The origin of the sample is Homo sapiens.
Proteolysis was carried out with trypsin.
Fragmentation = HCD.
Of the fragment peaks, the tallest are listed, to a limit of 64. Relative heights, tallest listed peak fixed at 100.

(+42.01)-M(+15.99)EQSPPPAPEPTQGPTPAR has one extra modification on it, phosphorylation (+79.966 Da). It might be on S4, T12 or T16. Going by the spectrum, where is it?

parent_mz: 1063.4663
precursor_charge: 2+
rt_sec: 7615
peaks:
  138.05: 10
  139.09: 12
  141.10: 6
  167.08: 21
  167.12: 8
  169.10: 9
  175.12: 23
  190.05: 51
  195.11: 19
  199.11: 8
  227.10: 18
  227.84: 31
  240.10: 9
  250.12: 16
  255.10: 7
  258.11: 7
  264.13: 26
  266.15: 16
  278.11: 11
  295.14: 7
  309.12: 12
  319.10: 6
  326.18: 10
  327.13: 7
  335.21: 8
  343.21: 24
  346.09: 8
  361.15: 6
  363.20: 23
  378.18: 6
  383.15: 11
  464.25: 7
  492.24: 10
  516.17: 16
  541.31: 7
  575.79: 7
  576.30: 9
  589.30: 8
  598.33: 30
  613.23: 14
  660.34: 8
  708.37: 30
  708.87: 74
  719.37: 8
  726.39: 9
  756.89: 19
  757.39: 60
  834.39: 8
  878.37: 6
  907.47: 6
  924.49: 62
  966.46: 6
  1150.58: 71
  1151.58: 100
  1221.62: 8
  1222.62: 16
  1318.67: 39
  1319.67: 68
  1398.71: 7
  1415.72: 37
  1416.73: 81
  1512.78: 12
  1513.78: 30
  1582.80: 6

Checked against y9 at 924.49, y11 at 1150.58 and y13 at 1318.67: S4 fits, no fit for T12. Ion(s) y9 at 924.49, y11 at 1150.58 and y13 at 1318.67: match for S4, no match for T16. The site is S4: (+42.01)-M(+15.99)EQS(+79.97)PPPAPEPTQGPTPAR.

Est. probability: 99%
Interpreted peaks: y1 at 175.12 | b1 at 190.05 | b2-CH4SO at 255.10 | internal PPA at 266.15 | b2 at 319.10 | y3-NH3 at 326.18 | y3 at 343.21 | internal PPPA at 363.20 | b3-CH4SO at 383.15 | internal PPAPE at 492.24 | b4-H3PO4 at 516.17 | y5 at 541.31 | y11++ at 575.79 | y11++ 13C at 576.30 | internal PPPAPE at 589.30 | y6 at 598.33 | b5-H3PO4 at 613.23 | y14++ at 708.37 | y7 at 726.39 | y15++ at 756.89 | b8-H3PO4 at 878.37 | y9-NH3 at 907.47 | y9 at 924.49 | y11 at 1150.58 | y11 13C at 1151.58 | y12 at 1221.62 | y13 at 1318.67 | y14-NH3 at 1398.71 | y14 at 1415.72 | y15 at 1512.78